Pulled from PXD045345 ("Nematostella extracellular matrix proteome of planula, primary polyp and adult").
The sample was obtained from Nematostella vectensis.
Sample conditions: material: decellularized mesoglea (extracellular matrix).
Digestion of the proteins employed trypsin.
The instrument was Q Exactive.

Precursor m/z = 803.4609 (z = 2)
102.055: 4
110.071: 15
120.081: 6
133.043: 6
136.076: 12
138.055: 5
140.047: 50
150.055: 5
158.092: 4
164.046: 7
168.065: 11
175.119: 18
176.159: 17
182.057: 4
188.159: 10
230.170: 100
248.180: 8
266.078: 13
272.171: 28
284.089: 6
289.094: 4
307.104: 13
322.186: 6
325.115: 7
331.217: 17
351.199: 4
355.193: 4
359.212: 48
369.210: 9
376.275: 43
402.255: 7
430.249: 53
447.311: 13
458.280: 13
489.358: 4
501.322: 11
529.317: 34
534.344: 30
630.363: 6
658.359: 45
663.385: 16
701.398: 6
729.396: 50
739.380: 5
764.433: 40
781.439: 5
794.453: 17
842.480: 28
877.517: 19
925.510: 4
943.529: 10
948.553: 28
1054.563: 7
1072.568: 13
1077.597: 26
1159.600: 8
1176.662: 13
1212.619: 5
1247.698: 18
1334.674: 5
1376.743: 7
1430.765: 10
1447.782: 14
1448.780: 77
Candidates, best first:
1) (+229.16)-EAVEAITESAK(+229.16) | 99%
Mods: a TMT 6/10/11-plex tag on the N-terminus and a TMT 6/10/11-plex tag on K11
Calculated mass: 1604.9027 Da
Mass error: +2.8 ppm
Explained intensity: 63%
Cleavages seen: 10 of 10
Protein: Tyrosine aminotransferase (NEMVEDRAFT_v1g207788, A7S6Z0)
Protein's organism: Nematostella vectensis
Observed mass: 1604.907 Da
Order not fixed by the main ion series: none
Fragment annotation: 102.06 -> E immonium, 230.17 -> cleaved tag, 331.22 -> a(1), 359.21 -> b(1), 376.28 -> y(1), 402.26 -> a(2), 430.25 -> b(2), 447.31 -> y(2), 501.32 -> a(3), 529.32 -> b(3), 534.34 -> y(3), 630.36 -> a(4), 658.36 -> b(4), 663.39 -> y(4), 701.40 -> a(5), 729.40 -> b(5), 764.43 -> y(5), 794.45 -> parent-H2O++, 842.48 -> b(6), 877.52 -> y(6), 925.51 -> b(7)-H2O, 943.53 -> b(7), 948.55 -> y(7), 1054.56 -> b(8)-H2O, 1072.57 -> b(8), 1077.60 -> y(8), 1159.60 -> b(9), 1176.66 -> y(9), 1212.62 -> b(10)-H2O, 1247.70 -> y(10)